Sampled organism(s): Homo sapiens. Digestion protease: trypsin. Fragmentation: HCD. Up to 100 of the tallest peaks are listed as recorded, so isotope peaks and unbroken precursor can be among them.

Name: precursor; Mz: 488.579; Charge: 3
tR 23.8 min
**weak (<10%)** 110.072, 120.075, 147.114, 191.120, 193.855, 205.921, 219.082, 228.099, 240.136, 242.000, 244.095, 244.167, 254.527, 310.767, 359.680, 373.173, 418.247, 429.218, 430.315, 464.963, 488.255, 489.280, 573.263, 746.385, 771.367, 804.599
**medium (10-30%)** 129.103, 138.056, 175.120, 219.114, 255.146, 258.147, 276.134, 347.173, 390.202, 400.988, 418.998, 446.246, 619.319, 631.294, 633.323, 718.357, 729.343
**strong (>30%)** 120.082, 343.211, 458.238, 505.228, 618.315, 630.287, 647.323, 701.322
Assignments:
147.114: y(1) +K
390.202: y(3) +NE
505.228: y(4) +D
618.315: y(5) +L
746.385: y(6) +Q
347.173: b(3) +KAM[Oxidation]
446.246: b(4) +V
647.323: b(6) +SN
718.357: b(7) +A
359.680: b(7)^2+
129.103: y(1)-H2O
258.147: y(2)-H2O
373.173: y(3)-NH3
729.343: y(6)-NH3
429.218: b(4)-NH3
630.287: b(6)-NH3
701.322: b(7)-NH3
219.082: internal-AM[Oxidation]
244.095: internal-NE
619.319: y(5) iso1
631.294: b(6)-NH3 iso1
Assignment: KAM[Oxidation]VSNAQLDNEK - secure, 99%
Explained intensity: 56% | Backbone bonds with an ion: 8 of 12